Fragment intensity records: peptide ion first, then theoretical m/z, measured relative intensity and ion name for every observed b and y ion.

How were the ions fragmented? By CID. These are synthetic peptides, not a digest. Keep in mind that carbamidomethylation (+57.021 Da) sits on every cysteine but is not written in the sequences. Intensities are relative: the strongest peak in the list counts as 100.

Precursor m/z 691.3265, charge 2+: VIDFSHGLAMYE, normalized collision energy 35
213.160, 2 (b2+)
311.124, 58 (y2+)
328.187, 3 (b3+)
350.177, 1 (b6++)
410.687, 1 (y7++)
442.164, 14 (y3+)
454.203, 1 (y8++)
470.748, 1 (b9++)
475.255, 1 (b4+)
513.201, 18 (y4+)
536.268, 6 (b10++)
562.287, 3 (b5+)
585.250, 3 (y10++)
617.800, 45 (b11++)
626.285, 3 (y5+)
641.792, 4 (y11++)
699.346, 1 (b6+)
756.367, 2 (b7+)
820.366, 2 (y7+)
869.452, 38 (b8+)
907.398, 5 (y8+)
940.489, 36 (b9+)
1054.466, 5 (y9+)
1071.529, 100 (b10+)
1169.493, 16 (y10+)
1234.593, 19 (b11+)
1282.577, 1 (y11+)

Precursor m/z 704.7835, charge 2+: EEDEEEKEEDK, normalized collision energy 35
259.092, 20 (b2+)
262.140, 69 (y2+)
374.119, 29 (b3+)
389.185, 1 (y6++)
391.182, 38 (y3+)
453.706, 8 (y7++)
503.162, 13 (b4+)
509.696, 39 (b8++)
518.227, 47 (y8++)
520.225, 74 (y4+)
574.217, 20 (b9++)
575.741, 100 (y9++)
632.205, 26 (b5+)
640.262, 77 (y10++)
648.320, 57 (y5+)
761.247, 16 (b6+)
777.362, 59 (y6+)
889.342, 34 (b7+)
906.405, 64 (y7+)
1018.385, 24 (b8+)
1035.448, 37 (y8+)
1147.427, 37 (b9+)
1150.475, 45 (y9+)
1262.454, 52 (b10+)

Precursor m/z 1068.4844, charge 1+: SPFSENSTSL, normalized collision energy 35
320.182, 5 (y3+)
332.160, 18 (b3+)
407.214, 2 (y4+)
419.193, 15 (b4+)
521.257, 12 (y5+)
548.235, 50 (b5+)
650.299, 38 (y6+)
662.278, 86 (b6+)
737.331, 66 (y7+)
749.310, 65 (b7+)
850.358, 79 (b8+)
884.400, 100 (y8+)
937.390, 85 (b9+)
981.452, 16 (y9+)

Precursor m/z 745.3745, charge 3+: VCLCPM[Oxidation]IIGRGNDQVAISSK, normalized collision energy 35
234.145, 1 (y2+)
260.106, 17 (b2+)
321.177, 2 (y3+)
373.190, 10 (b3+)
424.230, 1 (y8++)
434.261, 5 (y4+)
505.298, 3 (y5+)
509.762, 1 (y10++)
533.221, 9 (b4+)
587.812, 1 (y11++)
604.366, 2 (y6+)
608.804, 1 (b10++)
616.323, 16 (y12++)
630.274, 2 (b5+)
637.314, 2 (b11++)
672.865, 9 (y13++)
694.336, 2 (b12++)
729.407, 3 (y14++)
732.425, 6 (y7+)
777.309, 1 (b6+)
802.925, 2 (y15++)
815.879, 1 (b14++)
847.452, 2 (y8+)
851.451, 100 (y16++)
865.413, 1 (b15++)
890.393, 3 (b7+)
900.931, 4 (b16++)
957.473, 6 (b17++)
961.495, 1 (y9+)
1003.477, 4 (b8+)
1018.516, 2 (y10+)
1044.505, 3 (b19++)
1068.024, 11 (y19++)
1174.617, 1 (y11+)
1216.600, 1 (b10+)
1231.639, 1 (y12+)
1273.621, 1 (b11+)
1344.723, 1 (y13+)
1502.691, 1 (b13+)

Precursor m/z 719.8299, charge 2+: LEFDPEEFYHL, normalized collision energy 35
243.134, 40 (b2+)
269.161, 6 (y2+)
390.202, 10 (b3+)
432.224, 5 (y3+)
467.719, 28 (y7++)
505.229, 36 (b4+)
525.232, 1 (y8++)
579.293, 23 (y4+)
598.767, 17 (y9++)
602.282, 1 (b5+)
654.283, 15 (b10++)
663.288, 11 (y10++)
708.335, 5 (y5+)
731.325, 4 (b6+)
837.378, 3 (y6+)
860.367, 14 (b7+)
934.430, 100 (y7+)
1007.436, 5 (b8+)
1049.457, 31 (y8+)
1170.499, 6 (b9+)
1196.526, 82 (y9+)
1307.558, 1 (b10+)
1325.568, 2 (y10+)

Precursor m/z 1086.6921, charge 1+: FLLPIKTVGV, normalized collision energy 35
374.244, 1 (b3+)
375.224, 1 (y4+)
471.297, 5 (b4+)
503.319, 14 (y5+)
584.381, 6 (b5+)
616.403, 1 (y6+)
712.476, 9 (b6+)
713.456, 46 (y7+)
813.523, 30 (b7+)
826.540, 14 (y8+)
912.592, 100 (b8+)
939.624, 1 (y9+)
969.613, 23 (b9+)

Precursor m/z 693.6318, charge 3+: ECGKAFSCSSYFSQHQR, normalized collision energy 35
220.622, 1 (y3++)
238.102, 1 (b4++)
290.081, 3 (b2+)
303.178, 20 (y2+)
328.167, 6 (y5++)
347.102, 2 (b3+)
347.155, 2 (b6++)
390.671, 3 (b7++)
401.701, 17 (y6++)
440.236, 29 (y3+)
475.197, 2 (b4+)
483.233, 11 (y7++)
514.202, 3 (b9++)
526.749, 6 (y8++)
546.234, 4 (b5+)
557.718, 5 (b10++)
568.295, 19 (y4+)
570.265, 9 (y9++)
639.250, 10 (b11++)
655.327, 65 (y5+)
693.796, 2 (y11++)
712.784, 4 (b12++)
756.300, 3 (b13++)
767.331, 44 (y12++)
780.334, 3 (b7+)
802.395, 100 (y6+)
802.849, 100 (y13++)
820.329, 4 (b14++)
866.897, 11 (y14++)
888.859, 17 (b15++)
895.407, 48 (y15++)
940.365, 3 (b8+)
952.888, 10 (b16++)
965.459, 17 (y7+)
975.423, 3 (y16++)
1027.397, 2 (b9+)
1052.491, 11 (y8+)
1114.429, 4 (b10+)
1139.523, 4 (y9+)
1277.493, 3 (b11+)
1299.553, 1 (y10+)
1386.586, 1 (y11+)
1424.561, 1 (b12+)
1511.593, 1 (b13+)
1604.691, 1 (y13+)
1639.652, 1 (b14+)

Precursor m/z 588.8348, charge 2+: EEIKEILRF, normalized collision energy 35
166.086, 1 (y1+)
259.092, 18 (b2+)
322.187, 12 (y2+)
339.203, 1 (y5++)
372.177, 5 (b3+)
403.250, 18 (y6++)
428.245, 1 (b7++)
435.271, 21 (y3+)
459.792, 78 (y7++)
500.271, 1 (b4+)
506.295, 65 (b8++)
524.313, 7 (y8++)
548.355, 46 (y4+)
629.314, 5 (b5+)
677.398, 100 (y5+)
742.398, 3 (b6+)
805.493, 44 (y6+)
855.482, 4 (b7+)
918.577, 16 (y7+)
1011.583, 1 (b8+)
1047.620, 1 (y8+)

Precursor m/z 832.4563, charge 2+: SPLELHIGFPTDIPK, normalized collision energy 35
244.166, 8 (y2+)
298.176, 2 (b3+)
357.250, 17 (y3+)
395.727, 1 (b7++)
409.226, 3 (y7++)
427.219, 11 (b4+)
472.277, 1 (y4+)
494.279, 1 (y9++)
540.303, 10 (b5+)
546.298, 1 (b10++)
562.809, 5 (y10++)
573.324, 1 (y5+)
619.351, 4 (y11++)
654.335, 10 (b12++)
670.377, 36 (y6+)
677.362, 25 (b6+)
683.872, 13 (y12++)
710.877, 2 (b13++)
740.414, 13 (y13++)
759.404, 2 (b14++)
788.940, 6 (y14++)
790.446, 71 (b7+)
817.445, 17 (y7+)
847.467, 11 (b8+)
874.467, 100 (y8+)
987.551, 45 (y9+)
994.536, 44 (b9+)
1091.588, 1 (b10+)
1124.610, 53 (y10+)
1192.636, 2 (b11+)
1237.694, 19 (y11+)
1307.663, 47 (b12+)
1366.737, 10 (y12+)
1420.747, 80 (b13+)
1479.821, 2 (y13+)

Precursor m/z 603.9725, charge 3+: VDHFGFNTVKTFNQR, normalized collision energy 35
175.119, 1 (y1+)
209.114, 1 (y3++)
215.103, 2 (b2+)
250.119, 1 (b4++)
303.178, 1 (y2+)
333.172, 2 (y5++)
352.162, 16 (b3+)
352.164, 16 (b6++)
397.219, 11 (y6++)
409.185, 1 (b7++)
417.220, 6 (y3+)
446.754, 4 (y7++)
459.709, 3 (b8++)
497.277, 3 (y8++)
499.230, 11 (b4+)
509.243, 1 (b9++)
554.299, 4 (y9++)
556.251, 3 (b5+)
564.289, 13 (y4+)
573.291, 3 (b10++)
623.814, 2 (b11++)
627.833, 6 (y10++)
656.344, 77 (y11++)
665.337, 38 (y5+)
697.349, 1 (b12++)
703.320, 2 (b6+)
729.878, 100 (y12++)
754.370, 2 (b13++)
793.432, 31 (y6+)
798.408, 23 (y13++)
817.363, 3 (b7+)
818.399, 4 (b14++)
855.921, 3 (y14++)
892.500, 3 (y7+)
918.410, 6 (b8+)
993.548, 1 (y8+)
1017.479, 8 (b9+)
1107.591, 1 (y9+)
1145.574, 1 (b10+)
1254.659, 1 (y10+)
1311.680, 1 (y11+)

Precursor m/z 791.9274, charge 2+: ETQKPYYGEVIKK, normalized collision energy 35
231.098, 1 (b2+)
275.208, 3 (y2+)
337.216, 1 (y6++)
359.156, 3 (b3+)
374.187, 1 (b6++)
388.292, 3 (y3+)
418.747, 1 (y7++)
484.230, 1 (b8++)
487.251, 6 (b4+)
487.360, 6 (y4+)
500.279, 1 (y8++)
548.751, 1 (b9++)
584.304, 1 (b5+)
598.285, 4 (b10++)
612.853, 2 (y10++)
616.403, 1 (y5+)
654.827, 1 (b11++)
673.424, 6 (y6+)
676.882, 4 (y11++)
718.875, 7 (b12++)
727.406, 40 (y12++)
747.367, 14 (b6+)
836.488, 4 (y7+)
910.430, 3 (b7+)
967.452, 1 (b8+)
999.551, 3 (y8+)
1096.495, 100 (b9+)
1096.604, 100 (y9+)
1195.563, 6 (b10+)
1224.699, 5 (y10+)
1308.647, 12 (b11+)
1352.757, 1 (y11+)
1436.742, 3 (b12+)
1453.805, 1 (y12+)

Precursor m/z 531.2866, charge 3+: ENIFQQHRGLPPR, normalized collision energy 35
175.119, 2 (y1+)
185.116, 1 (y3++)
244.093, 10 (b2+)
270.169, 1 (y5++)
272.172, 2 (y2+)
348.219, 15 (y6++)
357.177, 7 (b3+)
369.224, 15 (y3+)
416.749, 26 (y7++)
449.214, 1 (b7++)
480.778, 31 (y8++)
482.309, 8 (y4+)
504.245, 12 (b4+)
539.330, 9 (y5+)
544.807, 45 (y9++)
555.776, 1 (b9++)
612.318, 41 (b10++)
618.341, 100 (y10++)
632.304, 4 (b5+)
660.844, 3 (b11++)
674.883, 44 (y11++)
695.431, 2 (y6+)
709.370, 2 (b12++)
731.905, 4 (y12++)
760.362, 2 (b6+)
832.490, 1 (y7+)
897.421, 2 (b7+)
960.549, 1 (y8+)
1053.522, 1 (b8+)
1223.628, 1 (b10+)